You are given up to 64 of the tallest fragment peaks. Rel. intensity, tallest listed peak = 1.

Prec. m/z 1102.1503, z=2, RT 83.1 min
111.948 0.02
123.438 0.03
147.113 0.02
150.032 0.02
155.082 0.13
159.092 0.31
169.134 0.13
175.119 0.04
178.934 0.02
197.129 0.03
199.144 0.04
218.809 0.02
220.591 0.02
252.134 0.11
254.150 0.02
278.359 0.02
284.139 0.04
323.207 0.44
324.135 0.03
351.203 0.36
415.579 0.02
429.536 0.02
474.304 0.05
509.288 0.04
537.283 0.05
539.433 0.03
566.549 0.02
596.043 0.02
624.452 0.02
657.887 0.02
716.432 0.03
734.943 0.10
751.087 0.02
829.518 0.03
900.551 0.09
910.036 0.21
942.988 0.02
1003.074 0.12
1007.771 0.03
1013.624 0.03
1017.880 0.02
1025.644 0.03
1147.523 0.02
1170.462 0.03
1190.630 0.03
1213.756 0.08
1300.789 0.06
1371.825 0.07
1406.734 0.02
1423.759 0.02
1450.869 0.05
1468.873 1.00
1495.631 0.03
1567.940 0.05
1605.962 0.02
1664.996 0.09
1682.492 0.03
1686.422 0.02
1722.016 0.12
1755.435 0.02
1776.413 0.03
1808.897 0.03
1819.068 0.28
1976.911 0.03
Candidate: VVWPGPVPASLSLALLESVLR 0.99
Formula: C104H171N25O27
Calculated monoisotopic mass: 2202.2776 Da
Cleavages seen: 14 of 20
From protein: DENN domain-containing protein 4B (DENND4B, O75064)
Protein's organism: Homo sapiens
Measured neutral mass: 2202.286 Da
Order not shown by the fragments: L11-L13, L16-E17, S18-L20
Peak annotations: 155.082 is PG internal, 159.092 is Imm-W, 169.134 is PV-CO internal, 175.119 is y1, 197.129 is PV internal, 199.144 is b2, 252.134 is PGP internal, 254.150 is GPV internal, 284.139 is WP internal, 351.203 is PGPV internal, 474.304 is y4, 716.432 is y6, 734.943 is y14^2, 829.518 is y7, 900.551 is y8, 910.036 is y18^2, 1003.074 is y19^2, 1213.756 is y11, 1300.789 is y12, 1371.825 is y13, 1450.869 is y14-H2O, 1468.873 is y14, 1567.940 is y15, 1664.996 is y16, 1722.016 is y17, 1819.068 is y18

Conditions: The sample originates from Homo sapiens. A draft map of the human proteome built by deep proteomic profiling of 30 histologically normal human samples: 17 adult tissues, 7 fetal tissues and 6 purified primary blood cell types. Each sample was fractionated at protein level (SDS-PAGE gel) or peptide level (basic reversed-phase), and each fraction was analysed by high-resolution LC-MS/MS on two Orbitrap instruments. Sample details: clinical group: histologically normal; time: adult; material: natural killer cells; extract: SDS-PAGE gel protein fractionation; method: gel fractionation, LTQ Orbitrap Elite; fraction: 06. The digest was prepared with trypsin. Fragmentation used: HCD.